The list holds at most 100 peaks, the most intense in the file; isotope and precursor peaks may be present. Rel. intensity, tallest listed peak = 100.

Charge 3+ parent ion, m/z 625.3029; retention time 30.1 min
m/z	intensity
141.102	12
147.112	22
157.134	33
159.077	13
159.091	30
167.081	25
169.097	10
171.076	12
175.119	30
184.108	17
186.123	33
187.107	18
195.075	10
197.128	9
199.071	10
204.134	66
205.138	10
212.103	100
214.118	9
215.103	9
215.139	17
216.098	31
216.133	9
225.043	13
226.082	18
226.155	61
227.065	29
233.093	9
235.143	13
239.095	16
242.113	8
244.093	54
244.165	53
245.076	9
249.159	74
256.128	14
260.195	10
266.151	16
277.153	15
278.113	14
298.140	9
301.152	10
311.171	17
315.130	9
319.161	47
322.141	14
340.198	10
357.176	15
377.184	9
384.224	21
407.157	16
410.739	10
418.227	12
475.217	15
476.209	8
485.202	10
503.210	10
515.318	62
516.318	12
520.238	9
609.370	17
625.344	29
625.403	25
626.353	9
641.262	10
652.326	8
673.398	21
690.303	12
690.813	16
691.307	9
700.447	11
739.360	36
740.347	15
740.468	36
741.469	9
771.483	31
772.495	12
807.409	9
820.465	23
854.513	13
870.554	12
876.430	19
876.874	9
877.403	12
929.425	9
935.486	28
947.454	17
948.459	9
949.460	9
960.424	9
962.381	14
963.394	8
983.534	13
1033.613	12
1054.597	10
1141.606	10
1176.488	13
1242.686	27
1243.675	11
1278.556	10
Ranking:
1. ALPNVTSDEAHSYAVN(+0.98)GK	99%
Modifications: deamidation on N16; Error: +0.8 ppm; Matched intensity: 20%; Bond coverage: 10 of 17; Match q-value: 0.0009; Taxon: Madurella mycetomatis; Measured neutral mass: 1872.887 Da
Marked peaks:
m/z 204.134: y2
m/z 319.161: y3
m/z 739.360: y7
m/z 186.123: y2-H2O
m/z 157.134: a2
m/z 147.112: y1
m/z 876.430: y8
m/z 187.107: y2-NH3
m/z 947.454: y9
m/z 418.227: y4
m/z 690.303: y13++
m/z 1278.556: y12
m/z 301.152: y3-H2O
m/z 205.138: y2 iso1
m/z 948.459: y9 iso1
m/z 949.460: y9 iso2
m/z 652.326: y6

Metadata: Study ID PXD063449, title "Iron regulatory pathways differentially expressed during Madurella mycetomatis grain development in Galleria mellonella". The origin of the sample is Madurella mycetomatis. Sample conditions: strain: MM55; material: mycelia; treatment: iron limitation; time: 7 days; medium: iron-deplete yeast nitrogen base with glucose and glutamine, pH 6.5; extract: SDS lysate, FASP tryptic digest. The peptides result from digestion with trypsin. Run on Q Exactive, fragmented with HCD.